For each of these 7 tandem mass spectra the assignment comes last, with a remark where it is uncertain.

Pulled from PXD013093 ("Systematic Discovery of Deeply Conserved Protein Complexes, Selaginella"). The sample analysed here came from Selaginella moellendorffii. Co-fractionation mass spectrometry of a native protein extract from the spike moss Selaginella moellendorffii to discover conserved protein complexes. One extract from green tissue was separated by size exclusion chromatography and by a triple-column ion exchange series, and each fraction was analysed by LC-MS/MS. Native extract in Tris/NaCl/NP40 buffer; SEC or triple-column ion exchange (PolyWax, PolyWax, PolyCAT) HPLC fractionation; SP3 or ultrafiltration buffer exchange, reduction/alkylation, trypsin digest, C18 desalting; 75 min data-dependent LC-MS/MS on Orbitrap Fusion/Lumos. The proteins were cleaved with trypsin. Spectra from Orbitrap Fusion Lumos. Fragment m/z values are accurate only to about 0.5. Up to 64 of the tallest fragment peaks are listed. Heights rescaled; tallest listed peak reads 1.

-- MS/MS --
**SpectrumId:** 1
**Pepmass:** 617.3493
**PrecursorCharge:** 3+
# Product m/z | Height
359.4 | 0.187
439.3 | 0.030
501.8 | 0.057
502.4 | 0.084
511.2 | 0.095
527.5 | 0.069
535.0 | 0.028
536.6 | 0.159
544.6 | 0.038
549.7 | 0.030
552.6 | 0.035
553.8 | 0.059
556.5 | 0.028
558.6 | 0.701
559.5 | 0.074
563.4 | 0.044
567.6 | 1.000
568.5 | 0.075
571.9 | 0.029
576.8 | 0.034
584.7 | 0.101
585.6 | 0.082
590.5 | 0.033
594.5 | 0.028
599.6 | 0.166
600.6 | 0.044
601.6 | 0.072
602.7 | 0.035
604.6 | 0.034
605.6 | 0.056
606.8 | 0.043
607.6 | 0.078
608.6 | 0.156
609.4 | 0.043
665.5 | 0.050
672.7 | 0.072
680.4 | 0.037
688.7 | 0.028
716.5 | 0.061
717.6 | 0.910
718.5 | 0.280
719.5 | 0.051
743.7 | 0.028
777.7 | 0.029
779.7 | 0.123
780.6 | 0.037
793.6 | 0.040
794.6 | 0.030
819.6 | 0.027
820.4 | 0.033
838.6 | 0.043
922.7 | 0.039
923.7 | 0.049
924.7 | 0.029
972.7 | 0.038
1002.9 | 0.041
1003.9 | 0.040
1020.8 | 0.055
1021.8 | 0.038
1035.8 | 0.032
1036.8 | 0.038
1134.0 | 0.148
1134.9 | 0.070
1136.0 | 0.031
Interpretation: VLERPALPGSLPAQM(ox)VR 25%
Marked peaks: y(6)++ at 359.4; b(10)++ at 511.2; y(10)++ at 536.6; b(11)-H2O++ at 558.6; b(11)++ at 567.6; y(16)+++ or y(11)-NH3++ at 584.7; y(6) at 717.6; y(6) iso1 at 718.5; b(7) at 779.7; b(7) iso1 at 780.6; y(15)++ at 819.6; b(10) at 1020.8; b(10) iso1 at 1021.8; b(11) at 1134.0; b(11) iso1 at 1134.9

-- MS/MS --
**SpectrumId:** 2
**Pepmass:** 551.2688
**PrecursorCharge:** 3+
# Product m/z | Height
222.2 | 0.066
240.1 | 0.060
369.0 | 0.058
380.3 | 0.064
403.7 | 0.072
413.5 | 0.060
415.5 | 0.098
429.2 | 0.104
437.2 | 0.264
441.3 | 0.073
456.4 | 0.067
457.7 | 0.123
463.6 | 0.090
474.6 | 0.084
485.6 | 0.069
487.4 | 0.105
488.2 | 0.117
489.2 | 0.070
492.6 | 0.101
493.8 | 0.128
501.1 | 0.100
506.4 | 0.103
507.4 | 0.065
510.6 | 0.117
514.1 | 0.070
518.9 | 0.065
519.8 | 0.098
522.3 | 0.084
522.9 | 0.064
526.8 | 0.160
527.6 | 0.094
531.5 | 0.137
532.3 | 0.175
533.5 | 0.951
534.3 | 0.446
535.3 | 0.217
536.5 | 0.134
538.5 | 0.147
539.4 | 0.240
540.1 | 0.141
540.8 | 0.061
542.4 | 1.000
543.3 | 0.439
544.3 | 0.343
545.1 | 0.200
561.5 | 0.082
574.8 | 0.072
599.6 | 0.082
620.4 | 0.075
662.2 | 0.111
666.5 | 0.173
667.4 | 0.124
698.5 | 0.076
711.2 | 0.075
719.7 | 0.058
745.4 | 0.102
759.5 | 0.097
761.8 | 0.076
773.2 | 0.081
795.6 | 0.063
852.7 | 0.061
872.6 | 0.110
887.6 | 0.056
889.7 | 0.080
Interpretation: unassigned

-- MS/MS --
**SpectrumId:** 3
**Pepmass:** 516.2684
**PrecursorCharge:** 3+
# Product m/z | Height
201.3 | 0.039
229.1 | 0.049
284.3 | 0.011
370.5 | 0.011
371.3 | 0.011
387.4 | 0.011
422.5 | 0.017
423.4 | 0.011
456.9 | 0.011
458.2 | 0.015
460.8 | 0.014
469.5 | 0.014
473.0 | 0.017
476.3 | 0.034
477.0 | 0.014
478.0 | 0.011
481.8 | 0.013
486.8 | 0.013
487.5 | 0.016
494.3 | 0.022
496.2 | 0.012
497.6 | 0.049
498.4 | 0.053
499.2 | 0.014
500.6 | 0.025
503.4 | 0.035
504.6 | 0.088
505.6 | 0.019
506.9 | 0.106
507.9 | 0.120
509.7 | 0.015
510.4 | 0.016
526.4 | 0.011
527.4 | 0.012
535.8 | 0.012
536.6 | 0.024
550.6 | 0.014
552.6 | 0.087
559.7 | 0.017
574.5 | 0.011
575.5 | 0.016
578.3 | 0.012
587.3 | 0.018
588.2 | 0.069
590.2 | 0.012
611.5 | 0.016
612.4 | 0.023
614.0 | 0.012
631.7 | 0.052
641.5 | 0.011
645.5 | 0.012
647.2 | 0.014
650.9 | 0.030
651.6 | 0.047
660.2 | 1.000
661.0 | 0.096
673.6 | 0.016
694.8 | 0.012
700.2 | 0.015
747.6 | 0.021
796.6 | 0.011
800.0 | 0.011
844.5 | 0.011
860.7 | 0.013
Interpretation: DLGSAVHEYVTSIR 45%
Marked peaks: a(2) at 201.3; b(2) at 229.1; y(4) at 476.3; b(10)++ at 536.6; y(9)++ at 552.6; y(11)++ at 631.7; y(12)-H2O++ at 650.9; y(12)++ at 660.2

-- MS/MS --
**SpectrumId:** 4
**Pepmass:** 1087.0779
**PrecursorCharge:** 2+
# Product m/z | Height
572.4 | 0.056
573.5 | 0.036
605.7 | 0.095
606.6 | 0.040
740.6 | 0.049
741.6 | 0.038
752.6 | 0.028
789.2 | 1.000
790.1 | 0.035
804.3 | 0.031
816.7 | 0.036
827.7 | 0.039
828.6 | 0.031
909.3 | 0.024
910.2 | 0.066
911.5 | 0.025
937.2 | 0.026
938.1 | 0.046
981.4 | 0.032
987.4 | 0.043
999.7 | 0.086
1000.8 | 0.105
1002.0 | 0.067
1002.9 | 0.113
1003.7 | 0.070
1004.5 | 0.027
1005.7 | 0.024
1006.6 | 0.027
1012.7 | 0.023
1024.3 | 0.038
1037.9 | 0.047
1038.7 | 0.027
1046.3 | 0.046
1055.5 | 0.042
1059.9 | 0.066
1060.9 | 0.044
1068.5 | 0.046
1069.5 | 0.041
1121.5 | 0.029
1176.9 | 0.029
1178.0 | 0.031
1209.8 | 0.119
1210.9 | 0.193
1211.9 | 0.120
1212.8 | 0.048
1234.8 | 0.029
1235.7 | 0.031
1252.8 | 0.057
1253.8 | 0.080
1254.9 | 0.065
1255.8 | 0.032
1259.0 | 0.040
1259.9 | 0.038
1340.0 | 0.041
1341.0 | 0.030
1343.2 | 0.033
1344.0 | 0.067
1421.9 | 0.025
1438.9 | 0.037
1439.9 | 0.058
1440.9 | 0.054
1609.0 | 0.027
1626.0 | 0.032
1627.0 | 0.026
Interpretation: unknown

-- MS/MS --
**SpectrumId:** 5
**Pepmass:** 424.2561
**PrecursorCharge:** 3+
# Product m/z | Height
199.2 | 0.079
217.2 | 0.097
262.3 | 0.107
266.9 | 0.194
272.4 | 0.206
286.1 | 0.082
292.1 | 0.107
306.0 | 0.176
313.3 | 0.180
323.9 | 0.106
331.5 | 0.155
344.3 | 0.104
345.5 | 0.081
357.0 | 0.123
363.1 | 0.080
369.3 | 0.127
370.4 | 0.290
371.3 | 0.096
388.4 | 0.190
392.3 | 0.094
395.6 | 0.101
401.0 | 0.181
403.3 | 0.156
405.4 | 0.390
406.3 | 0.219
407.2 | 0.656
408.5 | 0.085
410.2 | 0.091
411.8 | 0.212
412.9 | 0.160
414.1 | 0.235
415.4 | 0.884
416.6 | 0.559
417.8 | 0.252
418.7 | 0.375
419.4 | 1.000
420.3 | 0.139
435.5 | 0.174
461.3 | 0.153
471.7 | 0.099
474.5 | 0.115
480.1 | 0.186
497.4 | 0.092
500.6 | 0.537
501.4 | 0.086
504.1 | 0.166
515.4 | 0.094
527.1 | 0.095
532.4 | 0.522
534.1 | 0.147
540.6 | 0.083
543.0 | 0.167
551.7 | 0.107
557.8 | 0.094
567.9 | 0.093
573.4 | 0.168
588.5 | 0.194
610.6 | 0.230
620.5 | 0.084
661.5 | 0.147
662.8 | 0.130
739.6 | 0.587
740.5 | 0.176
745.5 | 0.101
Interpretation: KAIPSLELFPR 80%
Marked peaks: y(2) at 272.4; b(6)++ at 306.0; b(3) at 313.3; y(5)++ at 331.5; b(7)++ at 370.4; prec-H2O+++ at 418.7; y(3) at 419.4; y(3) iso1 at 420.3; y(8)++ at 480.1; b(5) at 497.4; b(9)++ at 500.6; y(4) at 532.4; b(6) at 610.6; y(5) at 661.5; b(7) at 739.6; b(7) iso1 at 740.5

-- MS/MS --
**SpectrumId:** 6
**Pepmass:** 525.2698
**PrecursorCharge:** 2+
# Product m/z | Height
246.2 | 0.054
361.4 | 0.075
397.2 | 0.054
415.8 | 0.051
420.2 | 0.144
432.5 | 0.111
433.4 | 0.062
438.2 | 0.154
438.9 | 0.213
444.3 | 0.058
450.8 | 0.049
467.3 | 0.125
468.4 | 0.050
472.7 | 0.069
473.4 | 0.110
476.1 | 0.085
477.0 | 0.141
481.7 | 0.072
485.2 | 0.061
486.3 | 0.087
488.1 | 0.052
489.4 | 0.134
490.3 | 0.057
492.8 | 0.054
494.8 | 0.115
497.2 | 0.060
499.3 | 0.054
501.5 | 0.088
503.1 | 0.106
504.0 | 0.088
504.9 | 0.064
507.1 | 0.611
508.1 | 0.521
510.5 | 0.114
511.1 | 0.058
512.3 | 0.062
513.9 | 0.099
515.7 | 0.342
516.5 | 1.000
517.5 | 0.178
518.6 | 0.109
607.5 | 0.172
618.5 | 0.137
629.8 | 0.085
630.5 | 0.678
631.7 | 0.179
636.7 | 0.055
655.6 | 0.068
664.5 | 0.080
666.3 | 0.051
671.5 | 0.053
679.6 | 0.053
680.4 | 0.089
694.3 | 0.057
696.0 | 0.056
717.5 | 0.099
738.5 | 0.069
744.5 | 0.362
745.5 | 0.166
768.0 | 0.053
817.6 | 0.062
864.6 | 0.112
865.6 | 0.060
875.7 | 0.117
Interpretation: SSMNPTATIK 80%
Marked peaks: y(3) at 361.4; b(4) at 420.2; y(4) at 432.5; b(5)-H2O at 499.3; prec-H2O++ at 516.5; b(6) at 618.5; y(6) at 630.5; y(6) iso1 at 631.7; b(7)-H2O at 671.5; y(7) at 744.5; y(7) iso1 at 745.5; y(8) at 875.7

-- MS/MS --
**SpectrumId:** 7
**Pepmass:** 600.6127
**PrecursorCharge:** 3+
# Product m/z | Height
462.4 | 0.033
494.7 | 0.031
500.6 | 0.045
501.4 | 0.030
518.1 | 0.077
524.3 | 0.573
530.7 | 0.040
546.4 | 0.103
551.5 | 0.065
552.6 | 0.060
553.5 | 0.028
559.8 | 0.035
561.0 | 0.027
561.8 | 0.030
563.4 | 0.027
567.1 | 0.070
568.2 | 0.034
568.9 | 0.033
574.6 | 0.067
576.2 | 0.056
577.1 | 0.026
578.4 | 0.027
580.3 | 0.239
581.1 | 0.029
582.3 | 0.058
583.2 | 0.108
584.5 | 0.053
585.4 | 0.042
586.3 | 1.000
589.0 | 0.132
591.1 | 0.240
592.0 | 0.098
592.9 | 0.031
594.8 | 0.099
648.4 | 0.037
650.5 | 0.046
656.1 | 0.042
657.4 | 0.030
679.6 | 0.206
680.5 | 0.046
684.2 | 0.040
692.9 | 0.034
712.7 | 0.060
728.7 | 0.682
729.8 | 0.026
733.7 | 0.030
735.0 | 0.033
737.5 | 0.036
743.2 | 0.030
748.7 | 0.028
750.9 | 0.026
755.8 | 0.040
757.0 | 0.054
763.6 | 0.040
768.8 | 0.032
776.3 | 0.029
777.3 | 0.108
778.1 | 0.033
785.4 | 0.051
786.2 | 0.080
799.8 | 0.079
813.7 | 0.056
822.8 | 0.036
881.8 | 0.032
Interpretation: no confident match